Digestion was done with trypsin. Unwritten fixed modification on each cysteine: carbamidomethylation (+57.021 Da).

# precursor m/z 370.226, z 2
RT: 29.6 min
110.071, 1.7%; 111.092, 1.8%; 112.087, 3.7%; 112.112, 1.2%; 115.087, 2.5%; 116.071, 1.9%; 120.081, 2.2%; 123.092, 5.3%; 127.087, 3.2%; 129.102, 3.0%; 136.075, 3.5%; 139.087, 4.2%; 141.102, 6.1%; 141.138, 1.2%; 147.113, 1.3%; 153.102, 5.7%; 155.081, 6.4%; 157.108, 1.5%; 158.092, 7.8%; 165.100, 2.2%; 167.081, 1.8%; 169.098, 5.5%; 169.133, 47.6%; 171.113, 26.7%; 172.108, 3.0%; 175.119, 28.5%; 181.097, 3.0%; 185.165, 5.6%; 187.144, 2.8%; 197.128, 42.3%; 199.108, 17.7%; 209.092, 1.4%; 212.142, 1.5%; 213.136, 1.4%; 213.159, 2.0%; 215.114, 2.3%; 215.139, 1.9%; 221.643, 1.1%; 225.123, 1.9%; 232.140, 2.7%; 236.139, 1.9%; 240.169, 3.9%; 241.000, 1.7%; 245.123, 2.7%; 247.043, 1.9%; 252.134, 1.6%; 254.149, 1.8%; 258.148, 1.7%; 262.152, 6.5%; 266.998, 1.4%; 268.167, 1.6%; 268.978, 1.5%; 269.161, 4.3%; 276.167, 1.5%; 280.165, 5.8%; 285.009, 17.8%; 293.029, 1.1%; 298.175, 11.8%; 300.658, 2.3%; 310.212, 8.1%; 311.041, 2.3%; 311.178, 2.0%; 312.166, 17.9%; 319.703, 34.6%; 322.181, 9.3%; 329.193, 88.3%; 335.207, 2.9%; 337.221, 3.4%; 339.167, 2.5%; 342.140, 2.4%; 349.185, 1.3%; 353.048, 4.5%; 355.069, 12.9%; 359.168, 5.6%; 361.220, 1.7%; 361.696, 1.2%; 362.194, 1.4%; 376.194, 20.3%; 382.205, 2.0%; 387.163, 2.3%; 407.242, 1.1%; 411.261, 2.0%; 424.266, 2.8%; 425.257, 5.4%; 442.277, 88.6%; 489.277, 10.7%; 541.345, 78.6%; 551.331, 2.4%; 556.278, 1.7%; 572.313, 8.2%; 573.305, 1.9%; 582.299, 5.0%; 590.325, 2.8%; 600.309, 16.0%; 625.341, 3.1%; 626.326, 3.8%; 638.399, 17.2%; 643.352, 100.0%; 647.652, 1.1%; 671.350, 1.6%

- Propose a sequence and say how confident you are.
  1) TPVLPGR | confident, 99%

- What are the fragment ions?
  442.277	y4+
329.193	y3+
541.345	y5+
169.133	int PV-CO
197.128	int PV
319.703	y6++
175.119	y1+
171.113	a2+
312.166	y3-NH3+
199.108	b2+
638.399	y6+
298.175	b3+
310.212	int PVL
158.092	y1-NH3+
155.081	int PG
280.165	b3-H2O+
185.165	int VL-CO
112.087	R-NH3 immonium
127.087	int PG-CO
181.097	b2-H2O+
424.266	y4-H2O+
232.140	y2+
215.114	y2-NH3+
411.261	b4+
213.159	int VL
361.220	p-H2O++
268.167	int LPG
157.108	y1-H2O+
221.643	y4++

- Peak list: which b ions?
  b2, b3 and b4.